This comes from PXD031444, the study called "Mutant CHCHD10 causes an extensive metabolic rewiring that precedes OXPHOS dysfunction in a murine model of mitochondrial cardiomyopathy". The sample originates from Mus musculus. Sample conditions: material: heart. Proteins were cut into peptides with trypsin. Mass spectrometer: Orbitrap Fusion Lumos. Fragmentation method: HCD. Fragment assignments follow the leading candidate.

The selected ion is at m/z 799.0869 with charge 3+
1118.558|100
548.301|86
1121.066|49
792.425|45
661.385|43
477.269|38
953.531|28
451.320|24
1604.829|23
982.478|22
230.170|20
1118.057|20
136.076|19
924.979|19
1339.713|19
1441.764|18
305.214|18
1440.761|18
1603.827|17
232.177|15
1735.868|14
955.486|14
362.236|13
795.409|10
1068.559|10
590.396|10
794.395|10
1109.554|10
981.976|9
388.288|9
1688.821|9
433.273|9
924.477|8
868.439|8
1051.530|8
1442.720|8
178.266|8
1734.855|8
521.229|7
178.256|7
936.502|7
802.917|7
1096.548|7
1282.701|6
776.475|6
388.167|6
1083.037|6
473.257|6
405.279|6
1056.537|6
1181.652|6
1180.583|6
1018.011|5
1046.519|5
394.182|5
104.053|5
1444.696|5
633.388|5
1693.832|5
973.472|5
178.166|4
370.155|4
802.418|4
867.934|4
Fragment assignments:
y1 +K[TMTpro] 451.320
y4 +C[Carbamidomethyl]WR 953.531
y4 2+ 477.269
y5 +D 1068.559
y6 +L 1181.652
y7 +T 1282.701
y8 +G 1339.713
y9 +T 1440.761
y10 +Y 1603.827
y10 2+ 802.418
y11 +M 1734.855
y11 2+ 867.934
y12 2+ +I 924.477
b1 +[TMTpro]-G 362.236
b2 +A 433.273
b3 +D 548.301
b4 +I 661.385
b5 +M 792.425
b6 +Y 955.486
b7 +T 1056.537
b11 1442.720
y2-NH3 590.396
y3-NH3 776.475
y4-NH3 936.502
y5-NH3 1051.530
y13-NH3 2+ 973.472
a2 405.279
a4 633.388
imm. M 104.053
imm. Y 136.076
tag ion 305.214
y10 2+ 13C 802.917
y11 2+ 13C 868.439
y9 13C 1441.764
y10 13C 1604.829
y11 13C 1735.868
Best match: [TMTpro]-GADIMYTGTLDC[Carbamidomethyl]WRK[TMTpro] (99%)
Mods: a TMTpro tag on the N-terminus, carbamidomethylation on C12 and a TMTpro tag on K15 | Formula: C93[13C]14H169N23[15N]4O30S2 | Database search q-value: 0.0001 | Protein match: ADP/ATP translocase 1 (Slc25a4, P48962) | Location: 246-260 | Order taken from the database: C12-R14